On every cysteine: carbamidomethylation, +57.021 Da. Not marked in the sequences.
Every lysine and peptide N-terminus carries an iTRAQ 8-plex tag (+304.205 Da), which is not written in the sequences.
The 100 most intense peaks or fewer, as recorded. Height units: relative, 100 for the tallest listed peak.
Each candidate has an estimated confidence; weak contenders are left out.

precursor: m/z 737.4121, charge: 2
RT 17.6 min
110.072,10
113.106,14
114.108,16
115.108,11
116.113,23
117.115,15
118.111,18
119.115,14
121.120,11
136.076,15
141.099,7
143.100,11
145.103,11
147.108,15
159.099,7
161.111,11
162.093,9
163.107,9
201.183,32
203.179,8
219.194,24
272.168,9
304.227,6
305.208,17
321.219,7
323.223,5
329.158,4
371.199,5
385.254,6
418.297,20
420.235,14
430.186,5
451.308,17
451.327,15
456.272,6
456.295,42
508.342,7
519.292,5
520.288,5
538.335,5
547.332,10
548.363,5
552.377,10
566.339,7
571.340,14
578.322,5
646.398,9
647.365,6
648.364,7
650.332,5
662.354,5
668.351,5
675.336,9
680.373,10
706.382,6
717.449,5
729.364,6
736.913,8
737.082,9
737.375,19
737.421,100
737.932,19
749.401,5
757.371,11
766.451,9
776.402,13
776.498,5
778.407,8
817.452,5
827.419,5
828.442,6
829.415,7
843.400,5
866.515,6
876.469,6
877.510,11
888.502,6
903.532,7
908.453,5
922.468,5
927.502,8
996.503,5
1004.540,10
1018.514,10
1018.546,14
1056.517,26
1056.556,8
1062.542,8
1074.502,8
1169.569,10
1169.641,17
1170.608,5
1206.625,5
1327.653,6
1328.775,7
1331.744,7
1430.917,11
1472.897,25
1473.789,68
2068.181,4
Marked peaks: 272.168 y2; 385.254 y3; 456.295 y4; 757.371 y7; 927.502 y9; 1056.517 y10; 418.297 b1; 547.332 b2; 646.398 b3; 717.449 b4; 1018.546 b7; 113.106 reporter ion; 114.108 reporter ion; 115.108 reporter ion; 116.113 reporter ion; 117.115 reporter ion; 118.111 reporter ion; 119.115 reporter ion; 121.120 reporter ion
Sequence: IEVAGEN[+0.9840]ALPR
Confidence in the match: 99%
Error: -3.1 ppm | Cleavages seen: 7 of 10 | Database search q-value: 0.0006

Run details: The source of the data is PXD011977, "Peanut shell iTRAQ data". The sample was sourced from Arachis hypogaea. Sample details: run type: fraction series; material: shell; extract: high-pH reversed-phase peptide fraction; itraq channels: mixed treatment conditions. enzyme=trypsin. Which instrument? TripleTOF 5600.